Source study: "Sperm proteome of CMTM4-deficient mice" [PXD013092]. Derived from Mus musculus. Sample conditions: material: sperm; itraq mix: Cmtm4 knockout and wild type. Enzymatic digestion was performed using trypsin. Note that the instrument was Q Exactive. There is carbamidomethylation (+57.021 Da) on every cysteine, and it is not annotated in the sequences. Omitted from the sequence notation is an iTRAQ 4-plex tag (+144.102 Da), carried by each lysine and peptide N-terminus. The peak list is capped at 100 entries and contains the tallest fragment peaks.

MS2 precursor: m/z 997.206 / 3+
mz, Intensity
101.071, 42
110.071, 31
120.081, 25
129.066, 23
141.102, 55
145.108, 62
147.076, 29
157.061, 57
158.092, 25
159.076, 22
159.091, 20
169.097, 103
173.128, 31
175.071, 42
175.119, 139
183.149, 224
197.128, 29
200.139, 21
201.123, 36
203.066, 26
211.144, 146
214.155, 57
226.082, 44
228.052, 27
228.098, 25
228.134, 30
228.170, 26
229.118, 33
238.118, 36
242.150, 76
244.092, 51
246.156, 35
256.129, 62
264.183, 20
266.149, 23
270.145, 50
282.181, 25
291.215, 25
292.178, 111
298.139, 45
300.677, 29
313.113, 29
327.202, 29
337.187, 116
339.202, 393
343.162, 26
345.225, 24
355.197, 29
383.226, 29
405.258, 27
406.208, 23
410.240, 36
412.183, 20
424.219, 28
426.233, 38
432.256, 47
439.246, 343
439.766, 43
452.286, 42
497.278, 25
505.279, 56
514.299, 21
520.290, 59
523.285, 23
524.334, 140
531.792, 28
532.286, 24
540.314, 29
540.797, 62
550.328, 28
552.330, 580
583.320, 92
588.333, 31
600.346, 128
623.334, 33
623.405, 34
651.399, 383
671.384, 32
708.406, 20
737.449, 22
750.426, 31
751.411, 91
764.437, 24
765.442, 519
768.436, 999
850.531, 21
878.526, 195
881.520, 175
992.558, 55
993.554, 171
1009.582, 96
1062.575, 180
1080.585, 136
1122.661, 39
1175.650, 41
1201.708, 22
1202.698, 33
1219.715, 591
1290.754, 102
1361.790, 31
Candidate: FFIVNIDSLSSSSSAAPIQIPAPASVAR (prob. 99%)
Modified residues: only the fixed ones
Theoretical neutral mass: 2988.6042 Da
Matched intensity: 88%
Backbone bonds with an ion: 21 of 27
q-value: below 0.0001
Taxon: Mus musculus
Order not shown by the fragments: L9-S14, P23-A24
Annotated peaks: y(1) (175.119); y(2) (246.156); y(3) (345.225); y(4) (432.256); y(6) (600.346); y(6)++ (300.677); y(7) (671.384); y(8) (768.436); y(9) (881.520); y(10) (1009.582); y(11) (1122.661); y(12) (1219.715); y(13) (1290.754); y(14) (1361.790); b(1) (292.178); b(2) (439.246); b(3) (552.330); b(4) (651.399); b(5) (765.442); b(6) (878.526); b(7) (993.554); b(8) (1080.585); y(1)-NH3 (158.092); y(6)-NH3 (583.320); y(8)-H2O (750.426); y(8)-NH3 (751.411); y(10)-NH3 (992.558); y(12)-H2O (1201.708); y(12)-NH3 (1202.698); b(8)-H2O (1062.575); b(9)-H2O (1175.650); a(1) (264.183); a(3) (524.334); a(4) (623.405); a(5) (737.449); a(6) (850.531); int. AP-CO (141.102); int. SS-CO (147.076); int. SS-H2O (157.061); int. SA (159.076); int. AP (169.097); int. SL-CO (173.128); int. SS (175.071); int. PI-CO (183.149); int. NI-CO (200.139); int. SL (201.123); int. DS (203.066); int. PI (211.144); int. IQ-CO (214.155); int. NI (228.134); int. ID (229.118); int. PAS-H2O (238.118); int. IQ (242.150); int. PAS (256.129); int. PAP (266.149); int. API (282.181); int. IVN (327.202); int. PAPA (337.187); int. PIQ (339.202); int. NID (343.162); int. PASV (355.197); int. APIQ (410.240); int. PAPAS (424.219); int. PASVA (426.233); int. PIQI (452.286); int. PAPASV (523.285); immonium Q (101.071); immonium F (120.081); tag ion (145.108)